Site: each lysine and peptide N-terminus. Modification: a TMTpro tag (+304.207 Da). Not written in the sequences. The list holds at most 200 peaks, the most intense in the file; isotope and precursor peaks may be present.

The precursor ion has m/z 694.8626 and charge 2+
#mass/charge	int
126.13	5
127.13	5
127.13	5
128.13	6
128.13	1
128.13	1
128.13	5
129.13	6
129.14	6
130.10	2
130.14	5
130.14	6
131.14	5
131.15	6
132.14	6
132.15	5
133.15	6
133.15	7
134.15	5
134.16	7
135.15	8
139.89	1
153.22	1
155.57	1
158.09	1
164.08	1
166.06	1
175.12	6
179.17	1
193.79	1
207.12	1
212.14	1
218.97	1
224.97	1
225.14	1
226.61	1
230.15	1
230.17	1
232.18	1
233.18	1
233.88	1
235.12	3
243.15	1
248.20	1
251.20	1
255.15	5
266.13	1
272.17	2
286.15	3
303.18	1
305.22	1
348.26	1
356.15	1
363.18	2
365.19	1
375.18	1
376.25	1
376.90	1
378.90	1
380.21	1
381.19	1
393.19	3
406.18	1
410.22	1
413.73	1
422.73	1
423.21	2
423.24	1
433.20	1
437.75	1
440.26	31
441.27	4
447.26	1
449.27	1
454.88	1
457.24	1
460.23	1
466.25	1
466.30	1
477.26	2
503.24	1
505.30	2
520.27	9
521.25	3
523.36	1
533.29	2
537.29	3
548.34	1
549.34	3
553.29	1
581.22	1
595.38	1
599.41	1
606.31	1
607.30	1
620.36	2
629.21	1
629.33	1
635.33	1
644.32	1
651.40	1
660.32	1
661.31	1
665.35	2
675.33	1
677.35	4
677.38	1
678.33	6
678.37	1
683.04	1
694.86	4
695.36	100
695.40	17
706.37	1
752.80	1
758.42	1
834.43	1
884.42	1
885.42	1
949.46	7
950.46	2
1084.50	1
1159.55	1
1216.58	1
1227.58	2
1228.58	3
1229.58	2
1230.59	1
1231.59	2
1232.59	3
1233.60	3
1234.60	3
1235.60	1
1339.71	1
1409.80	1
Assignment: AESNQDPAPR
P(correct): 99%
Alternative assignments: -
Modifications: only the fixed ones
Elemental formula: C51[13C]7H94N16[15N]2O21
Precursor error: +6.5 ppm
Intensity explained: 43%
Backbone bonds with an ion: 7 of 9
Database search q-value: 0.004
Source protein: C-Jun-amino-terminal kinase-interacting protein 1 (Mapk8ip1, Q9WVI9)
Residues: 129-138
Taxon: Mus musculus
Observed mass: 1387.711 Da
Peaks accounted for: 175.12 = y1, 272.17 = y2, 440.26 = y4, 884.42 = y8, 376.25 = b1, 505.30 = b2, 706.37 = b4, 834.43 = b5, 949.46 = b6, 158.09 = y1-NH3, 255.15 = y2-NH3, 423.24 = y4-NH3, 348.26 = a1, 694.86 = precursor^2, 305.22 = intact tag, 126.13 = reporter, 127.13 = reporter, 127.13 = reporter, 128.13 = reporter, 128.13 = reporter, 128.13 = reporter, 128.13 = reporter, 129.13 = reporter, 129.14 = reporter, 130.14 = reporter, 130.14 = reporter, 131.14 = reporter, 131.15 = reporter, 132.14 = reporter, 132.15 = reporter, 133.15 = reporter, 133.15 = reporter, 134.15 = reporter, 134.16 = reporter, 135.15 = reporter, 441.27 = y4 isotope, 885.42 = y8 isotope, 950.46 = b6 isotope

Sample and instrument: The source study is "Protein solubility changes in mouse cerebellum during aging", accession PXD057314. Sampled organism(s): Mus musculus. Recorded for this sample: run type: fraction series; material: cerebellum; fraction: 20. Digested with trypsin. Which instrument and fragmentation? Orbitrap Exploris 480 and HCD.